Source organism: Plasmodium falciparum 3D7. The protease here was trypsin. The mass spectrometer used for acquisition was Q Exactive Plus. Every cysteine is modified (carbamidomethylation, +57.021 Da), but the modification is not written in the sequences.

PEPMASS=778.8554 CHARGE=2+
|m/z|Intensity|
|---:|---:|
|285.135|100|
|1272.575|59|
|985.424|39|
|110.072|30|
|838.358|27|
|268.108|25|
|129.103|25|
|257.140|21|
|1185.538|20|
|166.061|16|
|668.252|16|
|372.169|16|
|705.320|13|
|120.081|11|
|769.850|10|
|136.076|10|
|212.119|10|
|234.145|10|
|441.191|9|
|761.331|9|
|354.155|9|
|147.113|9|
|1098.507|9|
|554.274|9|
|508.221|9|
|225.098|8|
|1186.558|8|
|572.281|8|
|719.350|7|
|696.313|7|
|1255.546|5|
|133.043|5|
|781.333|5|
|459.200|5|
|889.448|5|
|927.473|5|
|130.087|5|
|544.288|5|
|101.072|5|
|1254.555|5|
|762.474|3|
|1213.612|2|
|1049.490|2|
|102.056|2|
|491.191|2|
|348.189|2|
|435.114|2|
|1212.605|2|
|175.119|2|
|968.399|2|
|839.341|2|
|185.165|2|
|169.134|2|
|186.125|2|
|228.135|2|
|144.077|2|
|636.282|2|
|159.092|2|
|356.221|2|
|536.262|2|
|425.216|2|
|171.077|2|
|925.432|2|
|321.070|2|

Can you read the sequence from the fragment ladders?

The 2+ precursor at m/z 778.8554 corresponds to a neutral mass of 1555.696 Da.

From a start of water plus a proton (19.018), the y ions read from the C-terminal end:
y1 147.113: +128.095 = K
y2 234.145: +87.032 = S
y3 348.189: +114.044 = N
y4 508.221: +160.032 = C(+57.02)
y5 668.252: +160.031 = C(+57.02)
y6 781.333: +113.081 = L/I
y7 838.358: +57.025 = G
y8 985.424: +147.066 = F
y9 1098.507: +113.083 = L/I
y10 1185.538: +87.031 = S
y11 1272.575: +87.037 = S
From the end of the y ladder to the whole peptide (MH+): 284.13 = a gap that fits F + H (order open)

With a proton (1.007) as the starting point, the b ladder from the N-terminus reads:
b2 285.135: +284.128 = a gap that fits F + H (order open)
b3 372.169: +87.034 = S
b4 459.200: +87.031 = S
b5 572.281: +113.081 = L/I
b6 719.350: +147.069 = F
b8 889.448: +170.098 = a gap that fits A + V, or G + L/I (order open)
b9 1049.490: +160.042 = C(+57.02)

That gives <284.128>SSLFGLCCNSK; these steps do not settle the rest. I and L are not distinguished.

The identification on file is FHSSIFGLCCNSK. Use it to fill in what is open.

- FH: calculated 284.127, observed 284.128
Total: 1555.691 Da calculated, 1555.696 Da from the precursor.

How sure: 0.99
Identified fragments: imm. H (110.072), imm. F (120.081), y1-H2O (129.103), y1-NH3 (130.087), imm. C(cam) (133.043), y1 (147.113), internal HS (225.098), y2 (234.145), a2 (257.140), b2 (285.135), internal CC (321.070), y3 (348.189), b3-H2O (354.155), b3 (372.169), internal HSSI (425.216), internal CCN (435.114), b4-H2O (441.191), b4 (459.200), y4-NH3 (491.191), y4 (508.221), a5 (544.288), b5-H2O (554.274), b5 (572.281), y5 (668.252), y12-H2O^2 (696.313), y12^2 (705.320), b6 (719.350), p-H2O^2 (769.850), y6 (781.333), y7 (838.358), b8 (889.448), y8-NH3 (968.399), y8 (985.424), b9 (1049.490), y9 (1098.507), y10 (1185.538), y11-H2O (1254.555), y11-NH3 (1255.546), y11 (1272.575)